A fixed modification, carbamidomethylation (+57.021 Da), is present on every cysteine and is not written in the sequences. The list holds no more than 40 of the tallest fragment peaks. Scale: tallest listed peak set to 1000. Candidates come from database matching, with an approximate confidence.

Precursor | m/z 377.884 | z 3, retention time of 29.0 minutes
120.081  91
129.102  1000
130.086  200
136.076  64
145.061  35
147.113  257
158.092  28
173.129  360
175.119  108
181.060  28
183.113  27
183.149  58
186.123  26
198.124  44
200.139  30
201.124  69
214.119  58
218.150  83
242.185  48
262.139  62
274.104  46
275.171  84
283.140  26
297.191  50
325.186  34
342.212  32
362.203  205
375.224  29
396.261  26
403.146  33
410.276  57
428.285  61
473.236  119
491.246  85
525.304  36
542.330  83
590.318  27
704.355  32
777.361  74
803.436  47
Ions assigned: {"y(1)": 147.113, "y(2)": 218.150, "y(3)": 275.171, "y(4)": 362.203, "y(5)": 491.246, "y(6)": 590.318, "y(7)": 704.355, "b(2)": 201.124, "b(4)": 428.285, "b(5)": 542.330, "y(1)-H2O": 129.102, "y(1)-NH3": 130.086, "y(2)-H2O": 200.139, "y(5)-H2O": 473.236, "b(2)-H2O": 183.113, "b(4)-H2O": 410.276, "b(5)-NH3": 525.304, "a(2)": 173.129, "internal SG": 145.061, "internal VN-CO": 186.123, "internal VN": 214.119, "internal LK": 242.185, "internal ESG": 274.104, "internal KVN": 342.212}
Top candidate: SLKVNVESGAK, probability 99%
Elemental formula: C48H86N14O17; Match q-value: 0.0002; From protein: Large ribosomal subunit protein uL18 (rplR, Q73PL6); Position in protein: 66-76; Protein's organism: Treponema denticola; Neutral mass: 1130.630 Da; Residues the ladder does not order: S1-L2, K3-V4

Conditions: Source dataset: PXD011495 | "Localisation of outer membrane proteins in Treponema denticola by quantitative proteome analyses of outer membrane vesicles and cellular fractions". Taxon: Treponema denticola ATCC 35405. SDS-PAGE for 6 min, in-gel trypsin digestion, Orbitrap (Q Exactive) LC-MS/MS, label-free quantification with MaxQuant. The sample: strain: ATCC 35405. Protein cleavage by trypsin. Spectra from Q Exactive.